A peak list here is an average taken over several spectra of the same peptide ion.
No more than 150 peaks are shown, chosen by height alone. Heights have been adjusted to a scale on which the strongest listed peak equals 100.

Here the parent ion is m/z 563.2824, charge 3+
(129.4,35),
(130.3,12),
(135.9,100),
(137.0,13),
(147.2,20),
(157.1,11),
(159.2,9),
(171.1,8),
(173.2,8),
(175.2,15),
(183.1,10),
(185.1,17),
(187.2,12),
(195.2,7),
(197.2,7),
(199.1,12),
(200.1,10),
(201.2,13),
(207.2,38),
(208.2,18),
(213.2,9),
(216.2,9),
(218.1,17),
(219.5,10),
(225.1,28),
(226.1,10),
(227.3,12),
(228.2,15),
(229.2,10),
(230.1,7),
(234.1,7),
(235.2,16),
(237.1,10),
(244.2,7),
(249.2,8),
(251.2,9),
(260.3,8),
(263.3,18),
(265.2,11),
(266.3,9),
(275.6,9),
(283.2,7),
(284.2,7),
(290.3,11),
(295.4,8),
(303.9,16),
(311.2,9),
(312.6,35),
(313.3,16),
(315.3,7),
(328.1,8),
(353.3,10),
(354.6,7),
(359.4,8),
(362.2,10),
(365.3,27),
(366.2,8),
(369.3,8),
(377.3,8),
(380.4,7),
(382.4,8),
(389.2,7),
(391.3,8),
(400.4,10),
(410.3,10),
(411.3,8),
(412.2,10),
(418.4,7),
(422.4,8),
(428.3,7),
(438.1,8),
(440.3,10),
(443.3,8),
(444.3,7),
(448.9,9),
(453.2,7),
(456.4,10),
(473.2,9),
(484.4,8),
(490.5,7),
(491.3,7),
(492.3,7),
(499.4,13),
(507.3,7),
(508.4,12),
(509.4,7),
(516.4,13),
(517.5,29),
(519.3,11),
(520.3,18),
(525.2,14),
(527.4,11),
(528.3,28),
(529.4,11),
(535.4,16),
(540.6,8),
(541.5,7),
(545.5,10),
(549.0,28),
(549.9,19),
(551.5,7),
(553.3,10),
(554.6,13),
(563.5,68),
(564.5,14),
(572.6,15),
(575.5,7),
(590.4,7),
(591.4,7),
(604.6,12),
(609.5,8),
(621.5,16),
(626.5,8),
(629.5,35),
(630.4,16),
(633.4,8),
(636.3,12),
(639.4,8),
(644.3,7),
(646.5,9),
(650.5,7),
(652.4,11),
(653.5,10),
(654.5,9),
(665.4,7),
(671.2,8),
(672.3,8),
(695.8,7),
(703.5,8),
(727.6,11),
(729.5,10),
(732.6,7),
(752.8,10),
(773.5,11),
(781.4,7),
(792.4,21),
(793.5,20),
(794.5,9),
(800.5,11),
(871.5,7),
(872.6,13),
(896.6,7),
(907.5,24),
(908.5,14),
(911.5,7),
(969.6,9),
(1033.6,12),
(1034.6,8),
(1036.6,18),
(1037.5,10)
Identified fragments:
135.9	immonium Y
147.2	y1
197.2	a2
201.2	y2-17
207.2	b2-18
218.1	y2
225.1	b2
315.3	y5^2+
353.3	b3
365.3	y3
366.2	y3 isotope
391.3	b7^2+
440.3	b4
448.9	b8^2+
528.3	y4
529.4	y4 isotope
553.3	b5
629.5	y5
630.4	y5 isotope
652.4	b6
781.4	b7
792.4	y6
896.6	b8
907.5	y7
908.5	y7 isotope
1036.6	y8
1037.5	y8 isotope
Rank 1: SHKSIVEDYTYFAK
Confidence in the match: confident, 99%
Modified residues: none; Molecular formula: C78H114N18O24; Calculated monoisotopic mass: 1686.8253 Da; Share of listed intensity explained: 27%; Bonds covered: 12 of 13; Protein match: 4-hydroxy-7-methoxy-3-oxo-3,4-dihydro-2H-1,4-benzoxazin-2-yl glucoside beta-D-glucosidase 1, chloroplastic (GLU1, P49235); Species: Zea mays; Order not shown by the fragments: S1-H2

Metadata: The sample was obtained from Zea mays. The technique used to fragment the peptides was HCD. Fragment masses are of low resolution, good to about 0.5 m/z.